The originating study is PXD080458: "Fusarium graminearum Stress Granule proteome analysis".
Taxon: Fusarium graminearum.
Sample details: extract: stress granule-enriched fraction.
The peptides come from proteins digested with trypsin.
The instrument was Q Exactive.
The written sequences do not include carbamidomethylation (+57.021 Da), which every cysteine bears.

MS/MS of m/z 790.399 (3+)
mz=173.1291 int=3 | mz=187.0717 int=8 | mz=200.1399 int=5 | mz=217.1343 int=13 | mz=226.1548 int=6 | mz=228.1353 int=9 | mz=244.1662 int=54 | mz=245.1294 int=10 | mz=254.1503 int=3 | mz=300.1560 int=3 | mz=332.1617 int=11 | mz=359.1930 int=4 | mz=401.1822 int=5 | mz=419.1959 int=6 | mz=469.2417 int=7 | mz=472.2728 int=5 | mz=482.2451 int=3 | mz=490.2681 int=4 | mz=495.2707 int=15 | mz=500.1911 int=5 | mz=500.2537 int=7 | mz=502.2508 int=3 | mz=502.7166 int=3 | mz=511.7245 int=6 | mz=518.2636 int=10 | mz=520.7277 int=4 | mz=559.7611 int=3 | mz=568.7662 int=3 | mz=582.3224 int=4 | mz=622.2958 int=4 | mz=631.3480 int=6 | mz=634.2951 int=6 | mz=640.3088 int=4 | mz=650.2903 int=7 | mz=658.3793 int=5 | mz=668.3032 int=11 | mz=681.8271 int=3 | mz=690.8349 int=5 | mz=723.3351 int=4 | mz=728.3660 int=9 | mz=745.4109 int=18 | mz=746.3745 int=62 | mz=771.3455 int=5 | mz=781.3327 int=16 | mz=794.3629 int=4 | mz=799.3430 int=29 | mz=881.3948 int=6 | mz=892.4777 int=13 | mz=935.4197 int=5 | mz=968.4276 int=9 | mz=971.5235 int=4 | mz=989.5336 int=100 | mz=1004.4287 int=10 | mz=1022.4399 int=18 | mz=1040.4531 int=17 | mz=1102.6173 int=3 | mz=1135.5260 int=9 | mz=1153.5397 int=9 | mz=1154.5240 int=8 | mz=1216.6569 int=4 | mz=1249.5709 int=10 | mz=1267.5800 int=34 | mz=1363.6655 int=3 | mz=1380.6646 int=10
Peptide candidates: {"EGLSSGHMPGSINIPFSSVLDPK": 0.99}
PTMs: none
Bond coverage: 14 of 22
Source protein: Rhodanese domain-containing protein (FUG_LOCUS289738, A0A2H3GCZ0)
Species: Gibberella zeae
Precursor neutral mass: 2368.175 Da
Order not fixed by the main ion series: E1-G2, S4-H7, P9-S11, S18-V19, P22-K23
Identified fragments: 187.0717 [b2]; 200.1399 [internal IN-CO]; 217.1343 [internal PF-CO]; 226.1548 [y2-H2O]; 228.1353 [internal IN]; 244.1662 [y2]; 245.1294 [internal PF]; 300.1560 [b3]; 332.1617 [internal PFS]; 359.1930 [y3]; 419.1959 [internal PFSS]; 469.2417 [internal PGSIN]; 472.2728 [y4]; 495.2707 [y9++]; 511.7245 [b11-H2O++]; 518.2636 [internal PFSSV]; 520.7277 [b11++]; 582.3224 [internal PGSINI]; 631.3480 [internal PFSSVL]; 634.2951 [b13++]; 640.3088 [a7]; 650.2903 [b7-H2O]; 658.3793 [y6]; 668.3032 [b7]; 681.8271 [b14-H2O++]; 690.8349 [b14++]; 745.4109 [y7]; 771.3455 [a8]; 781.3327 [b8-H2O]; 799.3430 [b8]; 892.4777 [y8]; 971.5235 [y9-H2O]; 989.5336 [y9]; 1022.4399 [b11-H2O]; 1040.4531 [b11]; 1102.6173 [y10]; 1135.5260 [b12-H2O]; 1153.5397 [b12]; 1216.6569 [y11]; 1249.5709 [b13-H2O]; 1267.5800 [b13]; 1380.6646 [b14]